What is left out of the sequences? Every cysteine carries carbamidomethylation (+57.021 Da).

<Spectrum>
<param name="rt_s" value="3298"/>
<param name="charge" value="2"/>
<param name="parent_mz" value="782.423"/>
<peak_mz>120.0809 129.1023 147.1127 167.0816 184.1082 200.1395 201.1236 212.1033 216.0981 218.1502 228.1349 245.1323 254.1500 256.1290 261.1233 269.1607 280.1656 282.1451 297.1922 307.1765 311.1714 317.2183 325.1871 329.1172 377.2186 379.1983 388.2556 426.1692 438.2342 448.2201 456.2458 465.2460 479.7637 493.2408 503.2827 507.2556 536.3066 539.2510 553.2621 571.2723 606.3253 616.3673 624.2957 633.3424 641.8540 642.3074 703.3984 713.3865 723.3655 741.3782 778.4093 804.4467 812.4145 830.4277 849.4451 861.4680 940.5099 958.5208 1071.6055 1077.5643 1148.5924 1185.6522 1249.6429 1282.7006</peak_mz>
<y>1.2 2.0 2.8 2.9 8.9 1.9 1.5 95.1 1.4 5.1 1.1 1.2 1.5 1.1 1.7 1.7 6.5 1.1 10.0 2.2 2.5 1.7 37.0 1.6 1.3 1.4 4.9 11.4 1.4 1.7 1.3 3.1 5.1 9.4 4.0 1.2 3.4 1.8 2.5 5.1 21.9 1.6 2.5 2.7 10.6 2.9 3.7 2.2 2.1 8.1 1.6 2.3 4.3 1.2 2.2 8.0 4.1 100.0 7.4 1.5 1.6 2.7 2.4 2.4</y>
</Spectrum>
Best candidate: [Gln->pyro-Glu]-QAVPNLPGTSIDAVAK (99%)
Elemental formula: C69H114N18O23 | Theoretical neutral mass: 1562.8304 Da | Observed mass: 1562.831 Da
Labelled peaks: 958.5208: y10; 212.1033: int PN; 325.1871: int PNL; 606.3253: b6; 641.8540: y13 2+; 493.2408: b5; 184.1082: int PN-CO; 861.4680: y9; 1071.6055: y11; 571.2723: int PGTSID; 218.1502: y2; 479.7637: y10 2+; 388.2556: y4; 940.5099: y10-H2O; 503.2827: y5; 703.3984: y7; 536.3066: y11 2+; 465.2460: a5; 147.1127: y1; 1185.6522: y12; 633.3424: y13-NH3 2+; 311.1714: int VPN; 1282.7006: y13; 804.4467: y8; 129.1023: y1-H2O; 200.1395: y2-H2O; 317.2183: y3; 616.3673: y6; 254.1500: a3; 201.1236: y2-NH3; 379.1983: b4; 456.2458: int PGTSI; 256.1290: int PGT; 228.1349: int NL; 282.1451: b3
Likely also present: GGTVTADLAAAVNEFK, 2+, precursor 782.40. Ions: 216.0981: b3; 778.4093: y7; 849.4451: y8; 1077.5643: y10; 1148.5924: y11; 1249.6429: y12

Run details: Species: Synechocystis sp. PCC 6803 substr. GT-I. The sample: strain: PCC 6803 substrain GT-I; material: cells; medium: BG-11; setting: turbidostat photobioreactor, artificial day-night light regime, 7% CO2. For digestion, trypsin was used. The spectra come from Q Exactive HF, and fragmentation was by HCD.